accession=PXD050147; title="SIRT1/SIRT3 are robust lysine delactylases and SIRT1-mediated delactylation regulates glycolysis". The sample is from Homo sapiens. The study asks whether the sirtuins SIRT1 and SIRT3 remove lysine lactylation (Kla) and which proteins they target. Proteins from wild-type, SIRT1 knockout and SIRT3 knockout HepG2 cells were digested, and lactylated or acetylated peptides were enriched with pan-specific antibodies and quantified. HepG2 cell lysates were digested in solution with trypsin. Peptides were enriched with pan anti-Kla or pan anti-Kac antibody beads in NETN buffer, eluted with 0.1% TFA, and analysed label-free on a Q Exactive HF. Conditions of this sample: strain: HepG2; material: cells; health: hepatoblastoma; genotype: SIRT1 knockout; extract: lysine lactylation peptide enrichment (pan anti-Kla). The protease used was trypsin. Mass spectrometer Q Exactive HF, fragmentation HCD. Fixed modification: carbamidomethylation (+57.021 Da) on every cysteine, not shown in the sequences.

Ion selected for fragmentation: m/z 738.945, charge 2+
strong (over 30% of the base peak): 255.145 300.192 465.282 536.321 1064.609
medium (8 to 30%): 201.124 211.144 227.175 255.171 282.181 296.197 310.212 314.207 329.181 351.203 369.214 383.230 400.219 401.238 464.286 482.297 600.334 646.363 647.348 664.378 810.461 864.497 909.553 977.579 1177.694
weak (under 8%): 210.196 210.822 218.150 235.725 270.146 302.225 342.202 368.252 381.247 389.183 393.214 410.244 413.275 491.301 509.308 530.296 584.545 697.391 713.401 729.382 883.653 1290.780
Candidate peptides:
#1 SVLISLK[+72.0211]QAPLVH, probability 75%
Peak assignments: 201.124 internal IS | 211.144 internal PL | 227.175 internal LI | 255.145 y2 | 282.181 b3-H2O | 300.192 b3 | 310.212 internal PLV | 314.207 internal LK[+72.0211] | 329.181 internal K[+72.0211]Q | 381.247 internal APLV | 383.230 internal SLK[+72.0211]-H2O | 400.219 internal K[+72.0211]QA | 401.238 internal SLK[+72.0211] | 413.275 b4 | 465.282 y4 | 482.297 b5-H2O | 536.321 y5 | 647.348 y6-NH3 | 664.378 y6 | 864.497 y7 | 977.579 y8 | 1064.609 y9 | 1177.694 y10 | 1290.780 y11